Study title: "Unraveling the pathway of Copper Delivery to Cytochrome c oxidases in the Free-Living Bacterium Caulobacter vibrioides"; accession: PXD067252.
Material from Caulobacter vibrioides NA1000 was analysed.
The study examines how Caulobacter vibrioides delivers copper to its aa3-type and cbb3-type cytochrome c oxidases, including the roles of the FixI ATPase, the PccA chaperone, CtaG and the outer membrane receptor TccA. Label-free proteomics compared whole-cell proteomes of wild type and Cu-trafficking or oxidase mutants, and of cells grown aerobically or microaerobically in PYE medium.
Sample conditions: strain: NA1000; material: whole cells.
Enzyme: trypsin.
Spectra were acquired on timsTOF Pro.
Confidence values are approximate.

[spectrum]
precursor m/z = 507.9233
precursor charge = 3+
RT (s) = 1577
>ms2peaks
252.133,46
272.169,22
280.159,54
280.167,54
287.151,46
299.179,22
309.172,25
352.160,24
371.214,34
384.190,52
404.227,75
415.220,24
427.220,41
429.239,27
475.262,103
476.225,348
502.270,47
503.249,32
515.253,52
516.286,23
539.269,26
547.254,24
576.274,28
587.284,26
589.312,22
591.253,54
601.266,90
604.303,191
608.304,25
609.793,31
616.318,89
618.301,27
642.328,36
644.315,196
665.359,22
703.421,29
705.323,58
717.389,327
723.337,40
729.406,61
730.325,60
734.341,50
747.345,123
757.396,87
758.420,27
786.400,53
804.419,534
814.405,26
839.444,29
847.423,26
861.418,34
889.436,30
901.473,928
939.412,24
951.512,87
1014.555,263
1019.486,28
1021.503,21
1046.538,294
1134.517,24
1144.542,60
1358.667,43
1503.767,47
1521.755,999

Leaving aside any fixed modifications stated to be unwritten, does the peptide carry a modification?
None.

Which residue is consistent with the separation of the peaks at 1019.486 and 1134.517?
The match is aspartate (D): gap 115.031, residue mass 115.027.

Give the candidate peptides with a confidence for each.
{"FRGDPALFDDGRR": "99%"}

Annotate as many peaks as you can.
| m/z | ion |
|---|---|
| 252.133 | y4++ |
| 287.151 | b2-NH3+ |
| 371.214 | y3-NH3+ |
| 476.225 | b4+ |
| 515.253 | y9-NH3++ |
| 601.266 | y5-NH3+ |
| 609.793 | y11++ |
| 616.318 | a6+ |
| 618.301 | y5+ |
| 644.315 | b6+ |
| 729.406 | a7+ |
| 747.345 | y6-H2O+ |
| 757.396 | b7+ |
| 861.418 | y7-NH3+ |
| 1019.486 | b9+ |
| 1046.538 | y9+ |
| 1134.517 | b10+ |
| 1144.542 | y10-NH3+ |
| 1521.755 | prec+ |
Likely also present: LPSLEAQTR, charge 2, m/z 507.78; its peaks: y3+ 404.227, y4+ 475.262, y5+ 604.303, y6+ 717.389, y7+ 804.419, y8+ 901.473